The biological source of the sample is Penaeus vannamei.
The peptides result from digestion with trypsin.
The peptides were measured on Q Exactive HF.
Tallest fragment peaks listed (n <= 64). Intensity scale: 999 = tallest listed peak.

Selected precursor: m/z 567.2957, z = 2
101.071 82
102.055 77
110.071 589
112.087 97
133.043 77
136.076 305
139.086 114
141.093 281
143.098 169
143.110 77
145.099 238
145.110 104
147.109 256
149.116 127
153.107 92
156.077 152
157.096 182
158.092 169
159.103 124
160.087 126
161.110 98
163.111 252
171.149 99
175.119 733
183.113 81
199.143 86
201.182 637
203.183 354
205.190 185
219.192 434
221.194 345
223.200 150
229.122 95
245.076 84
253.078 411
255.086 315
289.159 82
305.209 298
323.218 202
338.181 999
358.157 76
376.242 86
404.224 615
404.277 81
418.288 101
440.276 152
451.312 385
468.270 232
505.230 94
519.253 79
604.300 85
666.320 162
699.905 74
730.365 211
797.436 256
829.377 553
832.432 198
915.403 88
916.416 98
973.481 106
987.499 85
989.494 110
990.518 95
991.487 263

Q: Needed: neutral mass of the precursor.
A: Using (m/z − 1.00728) × 2, the mass is 1132.577 Da.

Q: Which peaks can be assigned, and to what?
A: y1 +R (175.119); y4 +ASA (404.224); y5 +D (519.253); y6 +F (666.320); b1 +(+304.21)-Y (468.270); b3 +FD (730.365); y1-NH3 (158.092); a1 (440.276); immonium R-NH3 (112.087); immonium Y (136.076)

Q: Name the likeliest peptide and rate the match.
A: (+304.21)-YFDASAR
Conf.: 95%

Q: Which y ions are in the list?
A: y1, y4, y5 and y6.